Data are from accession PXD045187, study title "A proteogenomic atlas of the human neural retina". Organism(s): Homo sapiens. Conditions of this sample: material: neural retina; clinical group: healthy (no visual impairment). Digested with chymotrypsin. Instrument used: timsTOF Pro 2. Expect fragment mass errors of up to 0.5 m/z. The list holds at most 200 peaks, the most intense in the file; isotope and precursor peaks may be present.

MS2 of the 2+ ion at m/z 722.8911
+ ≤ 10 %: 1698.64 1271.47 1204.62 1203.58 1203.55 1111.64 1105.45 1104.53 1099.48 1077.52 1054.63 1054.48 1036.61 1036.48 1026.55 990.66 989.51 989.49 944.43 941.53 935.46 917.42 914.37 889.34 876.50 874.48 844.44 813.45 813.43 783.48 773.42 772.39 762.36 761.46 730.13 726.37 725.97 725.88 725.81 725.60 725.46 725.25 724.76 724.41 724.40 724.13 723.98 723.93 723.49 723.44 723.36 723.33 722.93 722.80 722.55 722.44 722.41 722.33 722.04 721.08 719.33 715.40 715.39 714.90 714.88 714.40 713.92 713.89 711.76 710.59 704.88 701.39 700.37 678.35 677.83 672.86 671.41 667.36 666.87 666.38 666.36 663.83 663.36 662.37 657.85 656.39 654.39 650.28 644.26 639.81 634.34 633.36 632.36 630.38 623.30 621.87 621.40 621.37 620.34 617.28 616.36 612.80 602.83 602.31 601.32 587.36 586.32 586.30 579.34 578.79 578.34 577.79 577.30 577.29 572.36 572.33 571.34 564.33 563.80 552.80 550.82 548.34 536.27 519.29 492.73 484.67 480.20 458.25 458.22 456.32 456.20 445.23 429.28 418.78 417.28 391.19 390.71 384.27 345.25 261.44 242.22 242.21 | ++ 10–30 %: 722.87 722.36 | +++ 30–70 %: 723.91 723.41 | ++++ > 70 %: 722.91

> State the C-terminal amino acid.
Residue: tryptophan (W).

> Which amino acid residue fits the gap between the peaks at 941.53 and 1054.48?
The peaks are 112.95 apart, matching leucine or isoleucine (L/I) with residue mass 113.08.

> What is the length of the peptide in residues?
The peptide is 12 residues long.

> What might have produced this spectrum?
IKVDDNKKLGEW
Certainty: firm, 99%

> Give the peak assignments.
391.19 -> y3; 632.36 -> y5; 874.48 -> y7; 989.51 -> y8; 1104.53 -> y9; 552.80 -> y9^2; 1203.55 -> y10; 666.36 -> y11^2; 242.22 -> b2; 456.32 -> b4; 571.34 -> b5; 813.45 -> b7; 941.53 -> b8; 1054.48 -> b9; 1111.64 -> b10; 1036.61 -> b9-H2O; 713.89 -> precursor-H2O^2